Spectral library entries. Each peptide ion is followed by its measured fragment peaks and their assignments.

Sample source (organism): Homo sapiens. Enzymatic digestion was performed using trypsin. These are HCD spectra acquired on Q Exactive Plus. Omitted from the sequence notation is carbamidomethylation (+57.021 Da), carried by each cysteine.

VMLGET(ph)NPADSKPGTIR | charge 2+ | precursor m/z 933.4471
(101.07; 7)
(102.06; 15) <immonium E>
(110.07; 9)
(129.10; 45)
(141.10; 7) <int(PA-CO)>
(147.11; 16)
(155.12; 36)
(169.10; 6) <int(PA)>
(175.12; 41) <y1>
(181.06; 8)
(187.07; 7) <int(GE)>
(198.09; 9)
(203.12; 65) <a2>
(212.10; 8) <int(NP)>
(217.14; 6)
(226.12; 6)
(227.06; 17)
(231.12; 42) <b2>
(240.13; 6)
(245.08; 18)
(256.13; 6) <int(PGT)>
(270.11; 15)
(284.12; 8) <int(PAD)>
(288.20; 6) <y2>
(369.22; 23)
(371.15; 6) <int(PADS)>
(384.15; 6)
(517.28; 8)
(521.29; 7) <y10++>
(526.29; 8) <y5-NH3>
(543.32; 100) <y5>
(671.42; 7) <y6>
(758.45; 54) <y7>
(873.47; 17)
(874.46; 6)
(1041.57; 55) <y10>
(1138.58; 6) <y11-NH3>
(1155.59; 18)
(1238.64; 15) <y12-H3PO4>
(1424.68; 7)
Assignment confidence: 99%

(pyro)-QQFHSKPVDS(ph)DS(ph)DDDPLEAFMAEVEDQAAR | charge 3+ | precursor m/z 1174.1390
(110.07; 26) <immonium H>
(116.07; 11)
(120.08; 20) <immonium F>
(169.13; 11)
(175.12; 33) <y1>
(183.15; 69) <int(PL-CO)>
(201.09; 11) <int(EA)>
(211.14; 55) <int(PL)>
(246.16; 13) <y2>
(312.15; 10) <int(PVD)>
(317.19; 15) <y3>
(340.19; 54) <int(PLE)>
(411.22; 46) <int(PLEA)>
(445.25; 79) <y4>
(496.23; 28) <a4>
(524.22; 45) <b4>
(560.28; 34) <y5>
(583.26; 10) <a5>
(611.26; 33) <b5>
(628.28; 11)
(689.32; 47) <y6>
(721.34; 12) <b6-H2O>
(739.35; 60) <b6>
(788.39; 53) <y7>
(815.82; 17)
(824.83; 31)
(864.82; 12)
(873.82; 32) <b15-H3PO4++>
(917.43; 58) <y8>
(922.81; 15) <b15++>
(935.47; 18) <b8>
(988.47; 100) <y9>
(1008.28; 12)
(1029.93; 11)
(1050.50; 15) <b9>
(1119.51; 82) <y10>
(1266.58; 57) <y11>
(1337.61; 45) <y12>
(1466.65; 20) <y13>
(1648.65; 9)
Assignment confidence: 99%

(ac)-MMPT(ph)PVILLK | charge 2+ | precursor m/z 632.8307
(102.06; 17)
(103.04; 100)
(104.05; 60) <immonium M>
(111.04; 31)
(117.02; 49)
(119.05; 7)
(120.08; 23)
(129.10; 37) <y1-H2O>
(130.09; 27) <y1-NH3>
(131.07; 18)
(133.09; 94)
(136.08; 8)
(137.06; 20)
(147.07; 19)
(147.11; 40) <y1>
(155.07; 17)
(161.04; 7)
(163.10; 9)
(169.13; 8)
(177.11; 16)
(181.10; 39)
(191.09; 8)
(197.13; 24)
(209.09; 25)
(260.20; 25) <y2>
(279.07; 16)
(280.16; 9)
(308.16; 37)
(310.21; 26) <int(PVI)>
(373.28; 17) <y3>
(393.25; 9)
(421.24; 52)
(423.30; 20) <int(PVIL)>
(475.19; 9) <int(PT(ph)PV)>
(486.37; 10) <y4>
(490.30; 7)
(603.38; 17)
(682.48; 23) <y6>
(765.52; 8) <y7-H3PO4>
(793.51; 25)
Assignment confidence: 90%